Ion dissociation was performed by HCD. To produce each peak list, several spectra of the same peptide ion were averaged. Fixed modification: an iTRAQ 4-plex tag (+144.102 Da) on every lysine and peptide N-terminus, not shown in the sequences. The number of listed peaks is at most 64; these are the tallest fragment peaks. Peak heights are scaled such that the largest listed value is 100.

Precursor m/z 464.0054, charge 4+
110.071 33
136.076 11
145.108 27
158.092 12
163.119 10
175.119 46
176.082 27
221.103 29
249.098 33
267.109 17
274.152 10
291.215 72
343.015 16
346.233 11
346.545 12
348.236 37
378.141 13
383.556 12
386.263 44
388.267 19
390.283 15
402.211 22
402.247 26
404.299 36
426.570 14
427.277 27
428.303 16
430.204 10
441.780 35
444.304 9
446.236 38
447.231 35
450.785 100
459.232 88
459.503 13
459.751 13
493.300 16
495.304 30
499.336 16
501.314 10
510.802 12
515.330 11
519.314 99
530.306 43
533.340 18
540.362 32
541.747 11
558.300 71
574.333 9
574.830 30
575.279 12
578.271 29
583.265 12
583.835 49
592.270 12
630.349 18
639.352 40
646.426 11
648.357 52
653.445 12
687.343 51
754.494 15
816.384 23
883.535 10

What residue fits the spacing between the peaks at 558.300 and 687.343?
That is a gap of 129.043, so it matches glutamate (E) (residue mass 129.043).

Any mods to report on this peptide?
None to report.

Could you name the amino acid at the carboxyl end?
Residue: arginine (R).

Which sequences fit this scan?
EQGVEEHETLLLRR (firm, 99%)

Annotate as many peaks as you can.
175.119 [y1]; 444.304 [y3]; 386.263 [y6²⁺]; 450.785 [y7²⁺]; 519.314 [y8²⁺]; 346.545 [y8³⁺]; 583.835 [y9²⁺]; 648.357 [y10²⁺]; 274.152 [b1]; 402.211 [b2]; 459.232 [b3]; 558.300 [b4]; 687.343 [b5]; 816.384 [b6]; 541.747 [b8²⁺]; 592.270 [b9²⁺]; 158.092 [y1-NH3]; 427.277 [y3-NH3]; 540.362 [y4-NH3]; 653.445 [y5-NH3]; 754.494 [y6-NH3]; 883.535 [y7-NH3]; 441.780 [y7-H2O²⁺]; 510.802 [y8-NH3²⁺]; 574.830 [y9-H2O²⁺]; 639.352 [y10-H2O²⁺]; 583.265 [b9-H2O²⁺]; 530.306 [a4]; 459.503 [precursor-H2O⁴⁺]; 459.751 [precursor-NH3⁴⁺]; 249.098 [internal-EH-H2O]; 267.109 [internal-EH]; 110.071 [imm(H)]; 145.108 [tag ion]

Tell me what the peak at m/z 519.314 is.
The ion y8²⁺ accounts for m/z 519.314: the last 8 residues (HETLLLRR), charge 2+.

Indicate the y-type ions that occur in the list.
y1, y3, y6, y7, y8, y9 and y10.

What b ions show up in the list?
b1, b2, b3, b4, b5, b6, b8 and b9.